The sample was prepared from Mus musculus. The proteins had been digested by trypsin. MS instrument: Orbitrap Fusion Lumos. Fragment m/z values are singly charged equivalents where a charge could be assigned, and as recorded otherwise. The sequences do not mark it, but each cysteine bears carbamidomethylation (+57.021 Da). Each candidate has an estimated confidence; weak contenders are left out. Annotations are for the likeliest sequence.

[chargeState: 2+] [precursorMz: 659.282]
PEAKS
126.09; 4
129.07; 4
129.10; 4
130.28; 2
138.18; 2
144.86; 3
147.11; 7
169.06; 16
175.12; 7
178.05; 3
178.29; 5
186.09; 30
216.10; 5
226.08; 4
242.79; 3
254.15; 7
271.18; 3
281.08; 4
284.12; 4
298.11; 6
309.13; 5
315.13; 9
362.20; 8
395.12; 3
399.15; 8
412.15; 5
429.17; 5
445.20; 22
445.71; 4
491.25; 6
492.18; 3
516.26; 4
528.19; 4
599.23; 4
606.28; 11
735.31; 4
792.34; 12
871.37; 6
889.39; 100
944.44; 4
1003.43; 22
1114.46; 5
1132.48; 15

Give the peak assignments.
147.11 -> y1 +K, 362.20 -> y4 +AGS, 491.25 -> y5 +E, 606.28 -> y6 +D, 735.31 -> y7 +E, 792.34 -> y8 +G, 889.39 -> y9 +P, 445.20 -> y9++, 1003.43 -> y10 +N, 1132.48 -> y11 +E, 186.09 -> b2 +GQ, 315.13 -> b3 +E, 429.17 -> b4 +N, 129.10 -> y1-H2O, 1114.46 -> y11-H2O, 169.06 -> b2-NH3, 298.11 -> b3-NH3, 412.15 -> b4-NH3, 129.07 -> internal AG, 216.10 -> internal AGS, 284.12 -> internal PGE, 399.15 -> internal PGED, 599.23 -> internal PGEDEA

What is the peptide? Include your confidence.
GQENPGEDEAGSK (confidence 0.99)

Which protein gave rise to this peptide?
Probable ATP-dependent RNA helicase DDX27 (Ddx27, Q921N6), residues 122 to 134.

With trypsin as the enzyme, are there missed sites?
No site was missed.

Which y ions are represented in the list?
y1, y4, y5, y6, y7, y8, y9, y10 and y11.